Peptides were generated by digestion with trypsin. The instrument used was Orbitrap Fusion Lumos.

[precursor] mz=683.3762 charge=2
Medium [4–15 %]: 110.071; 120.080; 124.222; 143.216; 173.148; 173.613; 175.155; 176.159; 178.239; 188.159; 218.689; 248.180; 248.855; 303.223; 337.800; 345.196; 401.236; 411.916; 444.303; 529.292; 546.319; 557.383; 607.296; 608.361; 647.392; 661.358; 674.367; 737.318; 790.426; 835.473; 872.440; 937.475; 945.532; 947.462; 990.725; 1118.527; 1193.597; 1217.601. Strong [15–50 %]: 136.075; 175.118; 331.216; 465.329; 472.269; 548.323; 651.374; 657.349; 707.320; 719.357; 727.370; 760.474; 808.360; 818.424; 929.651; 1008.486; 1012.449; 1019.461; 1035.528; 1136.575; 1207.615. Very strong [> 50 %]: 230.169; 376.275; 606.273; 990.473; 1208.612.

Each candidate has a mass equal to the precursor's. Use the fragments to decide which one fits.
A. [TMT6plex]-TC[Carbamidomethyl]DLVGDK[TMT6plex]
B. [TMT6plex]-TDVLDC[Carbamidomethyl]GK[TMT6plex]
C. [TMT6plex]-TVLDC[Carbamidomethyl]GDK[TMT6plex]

Answer: A ([TMT6plex]-TC[Carbamidomethyl]DLVGDK[TMT6plex]).

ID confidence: confident, 98%
Fragment assignments: 230.169 [intact tag], 303.223 [a1], 331.216 [b1], 376.275 [y1], 548.323 [y3], 606.273 [b3], 647.392 [y4], 674.367 [p-H2O++], 719.357 [b4], 760.474 [y5], 790.426 [a5], 818.424 [b5], 990.473 [b7], 1035.528 [y7]